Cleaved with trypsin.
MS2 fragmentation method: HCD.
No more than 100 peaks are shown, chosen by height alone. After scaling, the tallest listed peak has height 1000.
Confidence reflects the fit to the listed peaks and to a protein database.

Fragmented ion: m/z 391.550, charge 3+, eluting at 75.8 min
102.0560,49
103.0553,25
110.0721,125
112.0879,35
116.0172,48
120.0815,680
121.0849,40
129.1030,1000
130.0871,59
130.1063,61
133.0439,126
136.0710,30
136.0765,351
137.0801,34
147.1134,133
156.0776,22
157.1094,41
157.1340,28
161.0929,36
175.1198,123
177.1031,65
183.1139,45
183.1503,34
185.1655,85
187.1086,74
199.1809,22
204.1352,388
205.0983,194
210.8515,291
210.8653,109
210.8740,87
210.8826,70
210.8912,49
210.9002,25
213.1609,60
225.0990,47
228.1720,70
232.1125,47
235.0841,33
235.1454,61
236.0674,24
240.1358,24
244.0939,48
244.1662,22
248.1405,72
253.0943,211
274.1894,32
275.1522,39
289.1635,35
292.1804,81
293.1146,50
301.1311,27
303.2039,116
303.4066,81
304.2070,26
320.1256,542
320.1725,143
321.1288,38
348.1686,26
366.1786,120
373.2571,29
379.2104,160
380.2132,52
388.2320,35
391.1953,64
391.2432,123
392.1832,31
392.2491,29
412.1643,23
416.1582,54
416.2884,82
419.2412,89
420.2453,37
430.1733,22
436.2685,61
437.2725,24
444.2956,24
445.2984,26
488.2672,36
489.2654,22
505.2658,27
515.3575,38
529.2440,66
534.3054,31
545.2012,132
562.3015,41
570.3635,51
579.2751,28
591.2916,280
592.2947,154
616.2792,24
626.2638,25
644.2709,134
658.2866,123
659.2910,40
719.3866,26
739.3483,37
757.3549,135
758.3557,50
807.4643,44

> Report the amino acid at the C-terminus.
The residue is glycine (G).

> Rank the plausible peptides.
1. IDHYEVLVKG (prob. 99%)

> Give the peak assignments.
102.06: imm E
110.07: imm H
136.08: imm Y
137.08: imm Y isotope
187.11: y2-NH3
204.14: y2
303.20: y3
304.21: y3 isotope
348.17: b3-H2O
366.18: b3
392.18: internal YEV
412.16: internal HYE-H2O
416.16: internal DHY
416.29: y4
430.17: internal HYE
505.27: internal YEVL
515.36: y5
529.24: b4
545.20: internal DHYE
658.29: b5
659.29: b5 isotope
739.35: b6-H2O
757.35: b6
758.36: b6 isotope
807.46: y7
Likely interfering peptide: RYVC[Carbamidomethyl]VYKPDGFR (4+, m/z 390.70): y1 175.12, b2 320.17, y3 379.21, b3 419.24, b4 579.28, y5 591.29, y6 719.39